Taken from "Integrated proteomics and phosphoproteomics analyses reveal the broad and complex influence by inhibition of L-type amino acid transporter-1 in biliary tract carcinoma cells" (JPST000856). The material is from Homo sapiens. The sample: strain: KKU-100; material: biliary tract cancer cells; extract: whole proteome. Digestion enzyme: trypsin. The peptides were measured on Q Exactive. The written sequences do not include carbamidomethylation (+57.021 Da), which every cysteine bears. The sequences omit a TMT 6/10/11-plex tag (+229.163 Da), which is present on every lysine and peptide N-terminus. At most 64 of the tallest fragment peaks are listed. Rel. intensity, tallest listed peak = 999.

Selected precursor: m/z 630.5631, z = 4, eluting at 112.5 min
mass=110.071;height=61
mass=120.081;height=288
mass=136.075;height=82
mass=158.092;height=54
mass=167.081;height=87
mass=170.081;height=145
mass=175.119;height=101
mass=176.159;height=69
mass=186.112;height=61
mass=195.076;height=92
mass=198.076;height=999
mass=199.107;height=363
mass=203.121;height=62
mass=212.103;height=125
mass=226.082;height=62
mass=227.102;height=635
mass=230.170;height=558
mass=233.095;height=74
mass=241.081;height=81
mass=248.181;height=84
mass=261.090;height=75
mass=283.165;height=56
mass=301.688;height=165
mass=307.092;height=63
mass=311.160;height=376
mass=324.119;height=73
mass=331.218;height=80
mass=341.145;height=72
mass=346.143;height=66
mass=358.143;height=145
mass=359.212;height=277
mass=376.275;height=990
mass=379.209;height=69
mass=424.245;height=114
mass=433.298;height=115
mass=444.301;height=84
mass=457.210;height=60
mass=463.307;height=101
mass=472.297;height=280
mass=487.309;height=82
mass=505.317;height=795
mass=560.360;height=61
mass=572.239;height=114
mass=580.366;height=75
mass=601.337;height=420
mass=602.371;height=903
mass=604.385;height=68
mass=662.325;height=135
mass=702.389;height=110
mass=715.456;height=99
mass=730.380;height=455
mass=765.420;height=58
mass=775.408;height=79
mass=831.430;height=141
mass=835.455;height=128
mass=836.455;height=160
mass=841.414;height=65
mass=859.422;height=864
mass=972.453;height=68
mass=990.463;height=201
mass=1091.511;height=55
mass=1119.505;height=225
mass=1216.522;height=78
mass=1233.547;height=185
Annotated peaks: y1 +K 376.275, y2 +E 505.317, y3 +P 602.371, y3^2 301.688, y4 +L 715.456, b1 +E 359.212, b2 +I 472.297, b3 +E 601.337, b4 +E 730.380, b5 +E 859.422, b6 +M 990.463, b7 +E 1119.505, b8 +N 1233.547, y2-18 487.309, b5-18 841.414, b6-18 972.453, b8-17 1216.522, a1 331.218, a2 444.301, a4 702.389, a5 831.430, a7 1091.511, int(PE-28) 199.107, int(NP) 212.103, int(PE) 227.102, int(EM-28) 233.095, int(EM) 261.090, int(ENP) 341.145, int(MVD) 346.143, int(PEM) 358.143, int(PEMV) 457.210, int(PEMVD) 572.239, whole tag 230.170
Sequence: EIEEEMENPEMVDLPEK
Assignment confidence: confident
Mods: only the fixed ones | Formula: C102[13C]8H177N21[15N]2O39S2 | Theoretical neutral mass: 2518.2225 Da | Explained intensity: 69% | Bonds covered: 12 of 16 | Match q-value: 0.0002 | From protein: Metastasis-associated protein MTA1 (MTA1, Q13330) | Protein positions: 82-98 | Taxon: Homo sapiens | Precursor neutral mass: 2518.223 Da | Residues the ladder does not order: P9-D13